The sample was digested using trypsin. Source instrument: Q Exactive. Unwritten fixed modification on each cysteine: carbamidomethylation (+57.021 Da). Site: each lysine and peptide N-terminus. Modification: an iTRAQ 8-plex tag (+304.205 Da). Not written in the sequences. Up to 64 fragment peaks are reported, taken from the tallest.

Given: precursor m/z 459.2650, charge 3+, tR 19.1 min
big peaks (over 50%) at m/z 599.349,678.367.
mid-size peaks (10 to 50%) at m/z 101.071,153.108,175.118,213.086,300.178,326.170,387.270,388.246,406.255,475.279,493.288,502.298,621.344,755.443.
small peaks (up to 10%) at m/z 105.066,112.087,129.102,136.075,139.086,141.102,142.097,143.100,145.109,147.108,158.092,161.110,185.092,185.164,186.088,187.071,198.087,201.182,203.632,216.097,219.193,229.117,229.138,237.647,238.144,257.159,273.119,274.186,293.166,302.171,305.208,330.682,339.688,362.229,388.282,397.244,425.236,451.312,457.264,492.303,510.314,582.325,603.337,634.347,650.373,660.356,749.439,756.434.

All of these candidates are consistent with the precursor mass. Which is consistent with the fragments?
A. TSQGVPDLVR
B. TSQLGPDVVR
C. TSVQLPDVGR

A = TSQGVPDLVR.

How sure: firm
Peaks accounted for:
175.118: y1 +R
274.186: y2 +V
387.270: y3 +L
502.298: y4 +D
599.349: y5 +P
300.178: y5 2+
755.443: y7 +GV
406.255: b1 +T
493.288: b2 +S
621.344: b3 +Q
678.367: b4 +G
158.092: y1-NH3
257.159: y2-NH3
582.325: y5-NH3
475.279: b2-H2O
603.337: b3-H2O
660.356: b4-H2O
650.373: a4
185.092: internal PD-CO
186.088: internal QG
198.087: internal SQ-H2O
213.086: internal PD
216.097: internal SQ
229.117: internal DL
273.119: internal SQG
326.170: internal PDL
425.236: internal VPDL
101.071: imm. Q
112.087: imm. R-NH3